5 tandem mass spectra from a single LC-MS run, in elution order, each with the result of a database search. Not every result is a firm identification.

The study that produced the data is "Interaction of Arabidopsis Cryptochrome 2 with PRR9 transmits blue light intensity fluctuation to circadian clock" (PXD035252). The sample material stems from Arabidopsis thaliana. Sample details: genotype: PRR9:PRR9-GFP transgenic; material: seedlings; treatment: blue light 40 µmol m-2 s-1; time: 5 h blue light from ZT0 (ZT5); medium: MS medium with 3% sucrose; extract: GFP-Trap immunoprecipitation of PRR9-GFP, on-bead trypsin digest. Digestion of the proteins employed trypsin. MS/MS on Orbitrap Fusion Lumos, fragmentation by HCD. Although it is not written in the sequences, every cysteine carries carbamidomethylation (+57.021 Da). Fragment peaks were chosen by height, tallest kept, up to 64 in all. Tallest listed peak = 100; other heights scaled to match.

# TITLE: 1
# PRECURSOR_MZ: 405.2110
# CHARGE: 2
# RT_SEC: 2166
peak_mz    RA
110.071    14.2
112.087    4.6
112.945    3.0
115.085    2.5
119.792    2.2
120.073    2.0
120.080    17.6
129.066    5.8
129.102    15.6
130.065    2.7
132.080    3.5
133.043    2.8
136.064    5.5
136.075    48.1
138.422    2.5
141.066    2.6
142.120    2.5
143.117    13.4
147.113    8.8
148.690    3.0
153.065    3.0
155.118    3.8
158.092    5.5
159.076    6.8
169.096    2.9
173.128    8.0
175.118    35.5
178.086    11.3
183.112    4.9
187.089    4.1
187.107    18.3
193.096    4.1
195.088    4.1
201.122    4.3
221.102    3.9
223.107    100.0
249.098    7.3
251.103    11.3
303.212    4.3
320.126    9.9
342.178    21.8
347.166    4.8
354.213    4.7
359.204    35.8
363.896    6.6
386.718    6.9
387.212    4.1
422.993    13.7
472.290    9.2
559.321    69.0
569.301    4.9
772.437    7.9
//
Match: SYSIPSR
Estimated confidence: possible, 45%
Measured neutral mass: 808.407 Da
Annotated peaks: 175.12 -> y1+, 359.20 -> y3+, 472.29 -> y4+, 559.32 -> y5+, 251.10 -> b2+, 158.09 -> y1-NH3+, 342.18 -> y3-NH3+, 320.13 -> b3-H2O+, 223.11 -> a2+, 173.13 -> int. SI-CO, 183.11 -> int. SI-H2O, 201.12 -> int. SI, 112.09 -> imm R-NH3, 136.08 -> imm Y

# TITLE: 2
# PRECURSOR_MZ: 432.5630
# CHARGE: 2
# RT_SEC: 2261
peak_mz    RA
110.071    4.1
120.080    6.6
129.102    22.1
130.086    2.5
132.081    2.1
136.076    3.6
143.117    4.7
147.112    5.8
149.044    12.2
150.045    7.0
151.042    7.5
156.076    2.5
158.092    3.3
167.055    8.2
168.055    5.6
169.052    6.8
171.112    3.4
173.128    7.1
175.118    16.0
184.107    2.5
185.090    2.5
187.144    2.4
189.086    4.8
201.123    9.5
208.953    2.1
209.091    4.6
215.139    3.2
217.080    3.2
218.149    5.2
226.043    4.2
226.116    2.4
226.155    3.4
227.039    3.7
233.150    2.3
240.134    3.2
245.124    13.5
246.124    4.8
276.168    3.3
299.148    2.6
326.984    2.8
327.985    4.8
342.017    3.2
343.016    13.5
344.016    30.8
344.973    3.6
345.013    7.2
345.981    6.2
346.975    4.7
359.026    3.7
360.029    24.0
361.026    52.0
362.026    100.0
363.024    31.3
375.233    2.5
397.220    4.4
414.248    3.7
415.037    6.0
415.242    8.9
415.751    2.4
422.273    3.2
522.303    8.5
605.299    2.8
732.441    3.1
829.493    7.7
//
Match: no confident match
Measured neutral mass: 863.111 Da

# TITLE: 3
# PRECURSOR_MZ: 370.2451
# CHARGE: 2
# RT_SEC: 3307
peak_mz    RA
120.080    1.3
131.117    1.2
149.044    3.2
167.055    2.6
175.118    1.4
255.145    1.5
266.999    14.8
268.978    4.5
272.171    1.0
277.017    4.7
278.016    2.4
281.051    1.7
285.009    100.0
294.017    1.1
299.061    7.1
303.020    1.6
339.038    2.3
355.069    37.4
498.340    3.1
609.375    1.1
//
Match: ALGLLPR
Estimated confidence: likely, 65%
Measured neutral mass: 738.476 Da
Annotated peaks: 175.12 -> y1+, 272.17 -> y2+, 498.34 -> y4+, 255.15 -> y2-NH3+

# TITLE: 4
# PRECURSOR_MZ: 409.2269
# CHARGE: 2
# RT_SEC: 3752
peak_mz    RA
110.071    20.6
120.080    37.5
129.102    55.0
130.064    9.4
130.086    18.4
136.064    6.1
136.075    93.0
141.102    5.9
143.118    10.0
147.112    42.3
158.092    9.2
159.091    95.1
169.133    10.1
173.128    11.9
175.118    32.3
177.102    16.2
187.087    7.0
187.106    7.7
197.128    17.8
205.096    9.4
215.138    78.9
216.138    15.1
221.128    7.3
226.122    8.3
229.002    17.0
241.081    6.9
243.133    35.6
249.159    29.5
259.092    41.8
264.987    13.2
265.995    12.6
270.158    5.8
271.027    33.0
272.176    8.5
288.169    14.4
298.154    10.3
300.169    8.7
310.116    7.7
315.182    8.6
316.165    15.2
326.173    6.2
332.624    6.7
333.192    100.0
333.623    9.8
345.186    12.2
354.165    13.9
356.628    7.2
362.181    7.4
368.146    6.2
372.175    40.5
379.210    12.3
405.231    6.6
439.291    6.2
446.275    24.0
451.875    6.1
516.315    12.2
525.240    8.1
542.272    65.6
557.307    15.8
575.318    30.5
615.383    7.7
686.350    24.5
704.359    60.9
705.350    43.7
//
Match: LEELASR
Estimated confidence: likely, 75%
Measured neutral mass: 816.439 Da
Annotated peaks: 175.12 -> y1+, 333.19 -> y3+, 446.28 -> y4+, 575.32 -> y5+, 704.36 -> y6+, 243.13 -> b2+, 372.18 -> b3+, 158.09 -> y1-NH3+, 315.18 -> y3-H2O+, 316.17 -> y3-NH3+, 557.31 -> y5-H2O+, 686.35 -> y6-H2O+, 354.17 -> b3-H2O+, 215.14 -> a2+

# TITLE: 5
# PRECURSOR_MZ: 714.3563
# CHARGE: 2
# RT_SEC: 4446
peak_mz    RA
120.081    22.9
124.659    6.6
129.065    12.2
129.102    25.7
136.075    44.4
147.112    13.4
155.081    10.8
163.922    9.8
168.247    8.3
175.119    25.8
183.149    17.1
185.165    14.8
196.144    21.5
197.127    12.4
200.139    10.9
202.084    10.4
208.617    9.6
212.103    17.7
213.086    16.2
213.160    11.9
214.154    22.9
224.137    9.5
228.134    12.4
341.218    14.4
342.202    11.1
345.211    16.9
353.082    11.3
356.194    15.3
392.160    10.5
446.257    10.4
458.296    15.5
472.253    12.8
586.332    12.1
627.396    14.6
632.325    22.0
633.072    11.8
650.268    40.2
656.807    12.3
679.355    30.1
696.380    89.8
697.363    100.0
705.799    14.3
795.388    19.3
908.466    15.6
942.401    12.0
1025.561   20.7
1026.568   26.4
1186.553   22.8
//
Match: QIYDLYGEEGLK
Estimated confidence: confident, 98%
Modified residues: none | Chemical formula: C65H98N14O22 | Calculated monoisotopic mass: 1426.6980 Da | Measured neutral mass: 1426.698 Da
Annotated peaks: 147.11 -> y1+, 446.26 -> y4+, 632.33 -> y6+, 795.39 -> y7+, 908.47 -> y8+, 1186.55 -> y10+, 129.10 -> y1-H2O+, 224.14 -> b2-H2O+, 214.15 -> a2+, 136.08 -> imm Y